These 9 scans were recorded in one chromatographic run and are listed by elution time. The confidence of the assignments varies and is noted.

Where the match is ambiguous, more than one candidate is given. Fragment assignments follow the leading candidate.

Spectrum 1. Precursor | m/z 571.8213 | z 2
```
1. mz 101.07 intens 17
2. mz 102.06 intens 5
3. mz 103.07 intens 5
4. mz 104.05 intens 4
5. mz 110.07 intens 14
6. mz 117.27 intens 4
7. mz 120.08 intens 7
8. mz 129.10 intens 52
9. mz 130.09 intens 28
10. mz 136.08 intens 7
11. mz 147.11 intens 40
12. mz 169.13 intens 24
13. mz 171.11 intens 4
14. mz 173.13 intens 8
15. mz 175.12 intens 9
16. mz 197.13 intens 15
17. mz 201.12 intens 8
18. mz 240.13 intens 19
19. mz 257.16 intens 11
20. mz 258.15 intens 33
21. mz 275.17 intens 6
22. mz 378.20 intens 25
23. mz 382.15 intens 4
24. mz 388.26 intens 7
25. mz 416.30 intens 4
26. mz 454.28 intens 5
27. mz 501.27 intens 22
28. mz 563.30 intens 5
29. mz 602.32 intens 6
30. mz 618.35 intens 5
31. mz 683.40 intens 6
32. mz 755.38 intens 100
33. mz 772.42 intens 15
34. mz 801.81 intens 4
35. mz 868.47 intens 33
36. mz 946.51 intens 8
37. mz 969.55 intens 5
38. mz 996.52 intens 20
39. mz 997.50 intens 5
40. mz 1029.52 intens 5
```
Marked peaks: 147.11 [y1 +K]; 275.17 [y2 +Q]; 388.26 [y3 +I]; 946.51 [y7]; 197.13 [b2 +(+26.02)-VA]; 454.28 [b4 +TR]; 755.38 [b6 +WD]; 378.20 [b6 2+]; 868.47 [b7 +I]; 996.52 [b8 +Q]; 129.10 [y1-H2O]; 130.09 [y1-NH3]; 257.16 [y2-H2O]; 258.15 [y2-NH3]; 169.13 [a2]; 563.30 [prec-NH3 2+]; 101.07 [imm(Q)]
Peptide: (+26.02)-VATRWDIQK (85%) / something else (15%)
Modifications: an acetaldehyde adduct on the N-terminus | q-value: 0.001 | Residues whose order the peaks leave open: V1-A2, T3-R4, W5-D6

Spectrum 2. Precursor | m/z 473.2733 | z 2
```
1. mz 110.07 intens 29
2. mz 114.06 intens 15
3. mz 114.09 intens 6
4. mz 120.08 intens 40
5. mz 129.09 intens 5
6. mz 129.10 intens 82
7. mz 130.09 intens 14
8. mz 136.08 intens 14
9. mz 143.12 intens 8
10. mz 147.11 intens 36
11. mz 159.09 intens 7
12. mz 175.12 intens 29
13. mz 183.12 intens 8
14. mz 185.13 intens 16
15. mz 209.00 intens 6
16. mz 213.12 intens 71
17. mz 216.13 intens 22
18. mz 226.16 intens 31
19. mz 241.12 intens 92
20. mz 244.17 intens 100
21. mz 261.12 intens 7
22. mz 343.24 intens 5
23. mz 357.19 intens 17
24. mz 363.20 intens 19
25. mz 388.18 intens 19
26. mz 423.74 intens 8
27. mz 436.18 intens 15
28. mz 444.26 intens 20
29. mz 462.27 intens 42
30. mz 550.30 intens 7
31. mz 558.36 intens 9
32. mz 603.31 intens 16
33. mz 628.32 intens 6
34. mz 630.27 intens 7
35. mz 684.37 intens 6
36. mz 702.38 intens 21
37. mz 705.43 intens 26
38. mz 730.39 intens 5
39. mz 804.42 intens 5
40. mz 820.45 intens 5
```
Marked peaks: 147.11 [y1 +K]; 244.17 [y2 +P]; 343.24 [y3 +V]; 558.36 [y5 +SK]; 705.43 [y6 +F]; 820.45 [y7 +D]; 241.12 [b2 +(+26.02)-VD]; 388.18 [b3 +F]; 603.31 [b5 +SK]; 702.38 [b6 +V]; 129.10 [y1-H2O]; 130.09 [y1-NH3]; 226.16 [y2-H2O]; 684.37 [b6-H2O]; 213.12 [a2]; 216.13 [int SK]; 363.20 [int FSK]; 462.27 [int FSKV]; 120.08 [imm(F)]
Peptide: (+26.02)-VDFSKVPK (90%)
Modifications: an acetaldehyde adduct on the N-terminus | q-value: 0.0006 | Residues whose order the peaks leave open: S4-K5

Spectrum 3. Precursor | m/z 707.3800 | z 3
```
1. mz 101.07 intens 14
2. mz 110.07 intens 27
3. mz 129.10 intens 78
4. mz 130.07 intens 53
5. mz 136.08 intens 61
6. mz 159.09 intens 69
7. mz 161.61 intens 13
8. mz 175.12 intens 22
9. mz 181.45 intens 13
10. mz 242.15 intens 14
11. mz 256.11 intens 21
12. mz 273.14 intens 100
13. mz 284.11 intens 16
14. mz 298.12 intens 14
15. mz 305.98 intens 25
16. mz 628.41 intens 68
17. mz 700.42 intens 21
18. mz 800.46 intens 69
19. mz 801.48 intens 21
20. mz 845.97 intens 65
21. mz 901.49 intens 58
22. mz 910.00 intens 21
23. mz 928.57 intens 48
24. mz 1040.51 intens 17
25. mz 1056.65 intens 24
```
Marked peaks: 175.12 [y1 +R]; 628.41 [y5]; 800.46 [y7 +GD]; 928.57 [y8 +K]; 1056.65 [y9 +K]; 700.42 [y12 2+ +ETI]; 845.97 [y14 2+ +YQ]; 910.00 [y15 2+ +Q]; 901.49 [y15-NH3 2+]; 284.11 [b2-NH3]; 273.14 [a2]; 101.07 [imm(Q)]; 136.08 [imm(Y)]; 159.09 [imm(W)]
Peptide: NWQYQETIKKGDLLLNR at M+1 (90%) / N(+0.98)WQYQETIKKGDLLLNR (5%)
The 1 Da shift has two readings: isotope or deamidation.
Modifications: none | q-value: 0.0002 | Residues whose order the peaks leave open: N1-W2, Y4-Q5, E6-I8, G11-D12, L13-N16

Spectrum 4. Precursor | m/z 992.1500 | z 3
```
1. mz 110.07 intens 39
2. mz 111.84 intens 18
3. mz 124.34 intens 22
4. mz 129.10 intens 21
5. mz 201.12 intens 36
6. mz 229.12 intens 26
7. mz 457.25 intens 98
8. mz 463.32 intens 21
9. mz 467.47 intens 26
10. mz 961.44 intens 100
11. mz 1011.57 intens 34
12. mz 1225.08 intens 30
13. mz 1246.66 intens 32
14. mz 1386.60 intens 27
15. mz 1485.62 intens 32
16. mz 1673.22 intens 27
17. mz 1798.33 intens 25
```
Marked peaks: 457.25 [y4]; 961.44 [y8]; 1386.60 [y11 +DYF]; 229.12 [b2 +DL]; 201.12 [a2]; 110.07 [imm(H)]
Peptide: DLLEEKIM(+15.99)YSHLVDYFPEYDGPQR at M+1 (60%) / something else (40%)

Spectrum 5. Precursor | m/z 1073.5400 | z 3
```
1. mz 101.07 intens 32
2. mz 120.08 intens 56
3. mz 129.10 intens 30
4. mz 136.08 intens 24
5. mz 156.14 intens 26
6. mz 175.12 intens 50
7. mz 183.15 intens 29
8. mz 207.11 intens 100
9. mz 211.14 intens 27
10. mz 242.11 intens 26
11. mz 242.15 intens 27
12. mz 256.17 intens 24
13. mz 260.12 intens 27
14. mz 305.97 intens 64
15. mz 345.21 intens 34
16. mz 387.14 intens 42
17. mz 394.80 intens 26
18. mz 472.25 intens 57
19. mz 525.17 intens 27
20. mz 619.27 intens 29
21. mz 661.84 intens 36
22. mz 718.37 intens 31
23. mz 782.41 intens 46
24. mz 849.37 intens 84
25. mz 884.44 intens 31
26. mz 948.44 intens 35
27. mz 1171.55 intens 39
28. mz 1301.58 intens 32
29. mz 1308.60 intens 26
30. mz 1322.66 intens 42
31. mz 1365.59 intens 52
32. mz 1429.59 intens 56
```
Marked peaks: 175.12 [y1 +R]; 472.25 [y4 +PAE]; 849.37 [y7 +TEM(+15.99)]; 948.44 [y8 +V]; 1429.59 [y13]; 256.17 [b3 +LAA]; 1322.66 [b14]; 661.84 [b14 2+]; 718.37 [b15 2+ +I]; 782.41 [b16 2+ +Q]; 884.44 [y8-CH4SO]; 101.07 [imm(Q)]; 136.08 [imm(Y)]
Peptide: LAASEAATAISHQAIQILGGM(+15.99)GYVTEM(+15.99)PAER (40%) / something else (60%)

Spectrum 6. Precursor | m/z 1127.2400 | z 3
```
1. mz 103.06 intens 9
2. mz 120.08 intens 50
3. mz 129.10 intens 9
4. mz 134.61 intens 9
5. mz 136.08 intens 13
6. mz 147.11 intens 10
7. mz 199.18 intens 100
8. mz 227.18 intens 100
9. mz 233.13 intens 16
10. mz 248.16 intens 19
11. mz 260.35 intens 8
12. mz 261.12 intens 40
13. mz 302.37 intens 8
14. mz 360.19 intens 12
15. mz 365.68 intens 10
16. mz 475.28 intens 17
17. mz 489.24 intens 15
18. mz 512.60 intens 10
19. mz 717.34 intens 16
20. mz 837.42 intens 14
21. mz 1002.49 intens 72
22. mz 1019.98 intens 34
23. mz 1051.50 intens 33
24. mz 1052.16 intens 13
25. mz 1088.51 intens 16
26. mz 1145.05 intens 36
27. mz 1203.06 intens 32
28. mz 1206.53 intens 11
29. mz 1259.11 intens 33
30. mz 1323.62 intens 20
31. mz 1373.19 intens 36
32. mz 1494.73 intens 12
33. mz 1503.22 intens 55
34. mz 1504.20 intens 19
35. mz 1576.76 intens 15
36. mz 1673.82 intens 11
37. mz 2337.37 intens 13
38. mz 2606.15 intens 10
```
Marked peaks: 147.11 [y1 +K]; 248.16 [y2 +T]; 475.28 [y4 +QV]; 1673.82 [y15]; 837.42 [y15 2+]; 1019.98 [y18 2+ +SYD]; 1088.51 [y19 2+ +H]; 1145.05 [y20 2+ +L]; 1259.11 [y22 2+ +LD]; 1323.62 [y23 2+ +E]; 1503.22 [y26 2+ +PYV]; 1002.49 [y26 3+]; 1576.76 [y27 2+ +F]; 1051.50 [y27 3+]; 227.18 [b2 +LI]; 129.10 [y1-H2O]; 1494.73 [y26-NH3 2+]; 199.18 [a2]; 233.13 [int PY-CO]; 261.12 [int PY]; 360.19 [int PYV]; 717.34 [int PYVELD]; 120.08 [imm(F)]; 136.08 [imm(Y)]
Peptide: LIFPYVELDLHSYDLGIENRDATNDQVTK at M+1 (90%)
Modifications: none | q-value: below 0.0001 | Residues whose order the peaks leave open: P4-V6, L8-D9, S12-D14, L15-D25, Q26-V27

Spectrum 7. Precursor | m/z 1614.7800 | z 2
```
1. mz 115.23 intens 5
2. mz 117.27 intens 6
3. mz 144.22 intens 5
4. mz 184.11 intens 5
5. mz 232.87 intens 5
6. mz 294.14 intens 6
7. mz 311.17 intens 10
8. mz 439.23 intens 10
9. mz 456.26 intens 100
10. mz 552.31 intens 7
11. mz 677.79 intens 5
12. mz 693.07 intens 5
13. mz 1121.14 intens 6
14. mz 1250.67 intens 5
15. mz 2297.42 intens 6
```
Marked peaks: 456.26 [y4]; 311.17 [b3 +NPV]; 439.23 [b4 +Q]; 552.31 [b5 +I]; 1250.67 [b11]; 294.14 [b3-NH3]; 184.11 [a2]
Peptide: NPVQISQEQLLALETALYC(+57.02)THMDDPSPR at M+2 (60%) / something else (40%)

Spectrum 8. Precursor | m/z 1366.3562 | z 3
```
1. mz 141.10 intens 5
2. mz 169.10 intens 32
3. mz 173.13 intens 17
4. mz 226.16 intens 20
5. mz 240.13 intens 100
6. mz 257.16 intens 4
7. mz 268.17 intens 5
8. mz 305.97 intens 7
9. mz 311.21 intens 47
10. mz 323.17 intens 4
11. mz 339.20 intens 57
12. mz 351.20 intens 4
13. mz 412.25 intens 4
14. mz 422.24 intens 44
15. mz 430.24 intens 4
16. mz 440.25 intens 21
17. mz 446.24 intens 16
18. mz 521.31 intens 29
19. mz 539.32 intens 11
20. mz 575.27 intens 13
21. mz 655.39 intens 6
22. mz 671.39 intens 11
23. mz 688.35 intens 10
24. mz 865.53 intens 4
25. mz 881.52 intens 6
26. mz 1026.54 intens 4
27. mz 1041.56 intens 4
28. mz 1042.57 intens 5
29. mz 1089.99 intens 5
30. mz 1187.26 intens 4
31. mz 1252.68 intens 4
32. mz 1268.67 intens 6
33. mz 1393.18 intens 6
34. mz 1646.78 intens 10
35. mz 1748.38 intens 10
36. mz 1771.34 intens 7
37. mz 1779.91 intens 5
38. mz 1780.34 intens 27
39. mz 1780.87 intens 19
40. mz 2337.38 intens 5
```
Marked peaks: 446.24 [y3 +PW(+15.99)K]; 671.39 [y5 +PK]; 881.52 [y7 +PL]; 1041.56 [y8 +C(+57.02)]; 1268.67 [y10 +NL]; 440.25 [b5]; 539.32 [b6 +V]; 351.20 [b4-H2O]; 422.24 [b5-H2O]; 521.31 [b6-H2O]; 173.13 [a2]; 412.25 [a5]; 240.13 [int PAA]; 268.17 [int VPA]; 339.20 [int VPAA]; 575.27 [int PGIC(+57.02)F]; 688.35 [int PGIC(+57.02)FL]
Peptide: TVPAAVPGIC(+57.02)FLSGGMSEEDATLNLNAINLC(+57.02)PLPKPW(+15.99)K (35%) / something else (65%)

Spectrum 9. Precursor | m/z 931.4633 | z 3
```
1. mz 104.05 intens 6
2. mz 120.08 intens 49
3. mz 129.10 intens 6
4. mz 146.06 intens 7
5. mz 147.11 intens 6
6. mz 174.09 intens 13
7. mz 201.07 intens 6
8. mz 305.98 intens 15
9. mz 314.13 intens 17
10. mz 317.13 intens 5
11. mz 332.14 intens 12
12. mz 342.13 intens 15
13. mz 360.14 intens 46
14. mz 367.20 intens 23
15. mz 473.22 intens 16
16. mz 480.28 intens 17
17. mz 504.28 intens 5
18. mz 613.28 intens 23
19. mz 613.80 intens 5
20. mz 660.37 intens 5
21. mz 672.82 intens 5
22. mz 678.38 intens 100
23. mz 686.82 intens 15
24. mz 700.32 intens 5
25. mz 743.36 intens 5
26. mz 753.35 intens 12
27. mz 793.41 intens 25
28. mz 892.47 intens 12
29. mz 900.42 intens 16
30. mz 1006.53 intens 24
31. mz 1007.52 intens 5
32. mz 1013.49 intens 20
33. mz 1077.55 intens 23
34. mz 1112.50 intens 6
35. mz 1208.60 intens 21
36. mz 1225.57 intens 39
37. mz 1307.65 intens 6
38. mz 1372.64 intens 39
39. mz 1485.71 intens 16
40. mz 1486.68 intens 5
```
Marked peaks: 147.11 [y1 +K]; 367.20 [y3 +GY]; 480.28 [y4 +I]; 678.38 [y6 +PT]; 793.41 [y7 +D]; 892.47 [y8 +V]; 1006.53 [y9 +N]; 1077.55 [y10 +A]; 1208.60 [y11 +M]; 1307.65 [y12 +V]; 360.14 [b2 +(+42.01)-MW]; 473.22 [b3 +I]; 1112.50 [b10]; 1225.57 [b11 +L]; 613.28 [b11 2+]; 1372.64 [b12 +F]; 686.82 [b12 2+]; 1485.71 [b13 +L]; 743.36 [b13 2+]; 129.10 [y1-H2O]; 660.37 [y6-H2O]; 342.13 [b2-H2O]; 700.32 [b6-H2O]; 146.06 [a1]; 332.14 [a2]; 104.05 [imm(M)]; 120.08 [imm(F)]
Peptide: (+42.01)-MWISSAEHAGLFLVMANVDPTIGYK (85%) / something else (15%)
Modifications: acetylation on the N-terminus | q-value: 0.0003 | Residues whose order the peaks leave open: M1-W2, S4-G10, P20-T21, G23-Y24

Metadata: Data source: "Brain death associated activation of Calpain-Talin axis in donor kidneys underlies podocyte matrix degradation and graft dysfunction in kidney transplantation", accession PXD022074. Organism: Homo sapiens. The peptides result from digestion with trypsin. The data come from Q Exactive HF.